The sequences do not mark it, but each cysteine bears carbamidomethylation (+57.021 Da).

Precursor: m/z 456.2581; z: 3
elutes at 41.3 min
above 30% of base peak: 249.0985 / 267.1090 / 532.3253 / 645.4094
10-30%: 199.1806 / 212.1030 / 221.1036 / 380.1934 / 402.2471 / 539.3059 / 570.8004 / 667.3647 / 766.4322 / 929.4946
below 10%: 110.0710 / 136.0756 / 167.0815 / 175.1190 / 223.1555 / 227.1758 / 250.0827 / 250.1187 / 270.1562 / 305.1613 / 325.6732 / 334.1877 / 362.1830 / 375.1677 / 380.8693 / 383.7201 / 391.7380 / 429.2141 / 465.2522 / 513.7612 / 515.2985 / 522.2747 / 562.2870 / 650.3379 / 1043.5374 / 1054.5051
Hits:
  ILPNYVQHGGLR, probability 99%
Modifications: none; Theoretical neutral mass: 1365.7517 Da; Error: +0.5 ppm; Share of listed intensity explained: 40%; From protein: PPIase cyclophilin-type domain-containing protein (KIW84_041491, A0A9D4XD10); Species: Pisum sativum; Observed mass: 1365.752 Da
What each peak is: 110.0710 (imm. H), 136.0756 (imm. Y), 175.1190 (y1), 199.1806 (a2), 227.1758 (b2), 270.1562 (y5^2+), 325.6732 (y6-NH3^2+), 334.1877 (y6^2+), 375.1677 (internal-PNY), 380.8693 (y10^3+), 383.7201 (y7^2+), 402.2471 (y4), 465.2522 (y8^2+), 513.7612 (y9-NH3^2+), 522.2747 (y9^2+), 539.3059 (y5), 562.2870 (y10-NH3^2+), 570.8004 (y10^2+), 650.3379 (y6-NH3), 667.3647 (y6), 766.4322 (y7), 929.4946 (y8), 1043.5374 (y9)

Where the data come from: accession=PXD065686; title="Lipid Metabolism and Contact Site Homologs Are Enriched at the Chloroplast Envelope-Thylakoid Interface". The sample material stems from Lathyrus oleraceus. Sample conditions: material: chloroplast membrane fraction; extract: sucrose gradient membrane fraction, in-gel tryptic digest. Proteins were subjected to digestion with trypsin. Instrument for these spectra: Orbitrap Eclipse.